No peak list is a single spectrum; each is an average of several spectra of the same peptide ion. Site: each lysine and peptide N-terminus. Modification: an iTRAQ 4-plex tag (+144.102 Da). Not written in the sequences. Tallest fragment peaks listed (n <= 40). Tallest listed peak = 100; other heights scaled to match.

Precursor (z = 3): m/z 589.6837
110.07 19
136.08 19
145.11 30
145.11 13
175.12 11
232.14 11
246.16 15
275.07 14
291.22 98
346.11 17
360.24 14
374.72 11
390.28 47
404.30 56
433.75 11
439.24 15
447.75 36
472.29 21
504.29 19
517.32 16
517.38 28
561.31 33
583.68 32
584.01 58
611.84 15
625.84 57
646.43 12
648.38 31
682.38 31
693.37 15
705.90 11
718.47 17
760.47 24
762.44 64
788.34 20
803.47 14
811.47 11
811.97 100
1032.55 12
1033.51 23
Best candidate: VLDRHELNELIK (confidence 99%)
Mods: only the fixed ones
Chemical formula: C73[13C]6H135N21[15N]2O22
Calculated monoisotopic mass: 1766.0294 Da
Intensity explained: 62%
Residues whose order the peaks leave open: R4-E6
Peaks accounted for:
* 110.07 = Imm-H
* 145.11 = whole tag
* 291.22 = y(1)
* 374.72 = b(5)-NH3++
* 404.30 = y(2)
* 439.24 = b(6)-NH3++
* 447.75 = b(6)++
* 472.29 = b(3)
* 504.29 = b(7)++
* 517.38 = y(3)
* 561.31 = b(8)++
* 583.68 = prec-H2O+++
* 584.01 = prec-NH3+++
* 625.84 = b(9)++
* 646.43 = y(4)
* 648.38 = y(9)++
* 682.38 = b(10)++
* 705.90 = y(10)++
* 760.47 = y(5)
* 762.44 = y(11)++

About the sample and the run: The specimen is from Plasmodium falciparum. Fragmentation was done with HCD.